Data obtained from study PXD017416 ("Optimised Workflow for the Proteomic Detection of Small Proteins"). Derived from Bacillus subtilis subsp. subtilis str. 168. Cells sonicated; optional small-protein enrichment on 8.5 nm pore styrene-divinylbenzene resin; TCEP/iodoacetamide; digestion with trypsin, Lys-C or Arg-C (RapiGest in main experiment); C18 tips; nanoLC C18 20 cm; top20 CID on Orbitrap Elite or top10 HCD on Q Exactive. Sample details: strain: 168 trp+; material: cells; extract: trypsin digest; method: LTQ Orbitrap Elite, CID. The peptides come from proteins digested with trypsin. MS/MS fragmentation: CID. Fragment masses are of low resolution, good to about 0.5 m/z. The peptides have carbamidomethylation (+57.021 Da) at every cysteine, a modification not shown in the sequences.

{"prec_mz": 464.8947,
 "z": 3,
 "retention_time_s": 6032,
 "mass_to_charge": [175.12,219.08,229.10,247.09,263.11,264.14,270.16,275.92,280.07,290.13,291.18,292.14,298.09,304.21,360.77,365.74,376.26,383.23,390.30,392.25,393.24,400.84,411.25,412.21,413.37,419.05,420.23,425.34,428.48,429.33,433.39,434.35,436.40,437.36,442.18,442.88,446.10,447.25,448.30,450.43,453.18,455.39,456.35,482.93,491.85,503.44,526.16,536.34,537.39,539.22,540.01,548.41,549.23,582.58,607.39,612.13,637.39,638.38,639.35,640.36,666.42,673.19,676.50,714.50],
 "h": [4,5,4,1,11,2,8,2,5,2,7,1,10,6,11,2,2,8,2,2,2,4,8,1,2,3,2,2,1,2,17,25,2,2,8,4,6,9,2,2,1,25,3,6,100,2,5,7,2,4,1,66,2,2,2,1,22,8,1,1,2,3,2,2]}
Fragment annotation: 270.16 a2, 280.07 b2-H2O, 298.09 b2, 304.21 y5++, 360.77 y6++, 383.23 a3, 393.24 b3-H2O, 411.25 b3, 412.21 b3 M+1, 434.35 y7++, 491.85 y8++, 526.16 b4, 548.41 y9++, 673.19 b5
Peptide: [Gln->pyro-Glu]-QWIDFIGHHEK
Match confidence: 99%
Modified residues: cyclisation to pyroglutamate on the N-terminus | Molecular formula: C66H89N17O17 | Precursor mass error: +0.0 ppm | Precursor neutral mass: 1391.662 Da | Residues whose order the peaks leave open: Q1-W2, G7-K11